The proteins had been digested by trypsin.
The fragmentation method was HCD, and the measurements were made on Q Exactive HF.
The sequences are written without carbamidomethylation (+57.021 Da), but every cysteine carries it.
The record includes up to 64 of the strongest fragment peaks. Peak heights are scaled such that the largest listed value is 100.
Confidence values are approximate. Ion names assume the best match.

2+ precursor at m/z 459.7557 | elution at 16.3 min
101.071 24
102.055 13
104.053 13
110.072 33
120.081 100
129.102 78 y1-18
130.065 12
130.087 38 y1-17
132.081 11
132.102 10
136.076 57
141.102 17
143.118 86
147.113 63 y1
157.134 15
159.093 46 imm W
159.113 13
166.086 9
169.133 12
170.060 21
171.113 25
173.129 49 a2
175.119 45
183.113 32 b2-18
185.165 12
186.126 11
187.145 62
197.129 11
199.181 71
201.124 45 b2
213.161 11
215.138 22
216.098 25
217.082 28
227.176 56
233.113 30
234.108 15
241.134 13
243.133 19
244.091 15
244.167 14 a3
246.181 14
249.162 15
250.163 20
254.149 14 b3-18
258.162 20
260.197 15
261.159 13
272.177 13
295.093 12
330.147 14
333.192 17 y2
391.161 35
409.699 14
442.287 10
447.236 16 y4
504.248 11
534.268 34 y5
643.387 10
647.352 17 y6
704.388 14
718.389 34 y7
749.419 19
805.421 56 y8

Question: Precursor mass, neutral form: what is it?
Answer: Taking the proton mass 1.00728 off the m/z and then multiplying by 2 gives 917.497 Da.

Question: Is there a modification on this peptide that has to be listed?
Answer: No, there is none to report.

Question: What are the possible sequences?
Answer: ISALSGGWK (almost certain, 99%)

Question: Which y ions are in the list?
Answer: y1, y2, y4, y5, y6, y7 and y8.

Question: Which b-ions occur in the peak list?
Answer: b2.

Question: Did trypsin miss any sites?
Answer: Zero missed sites.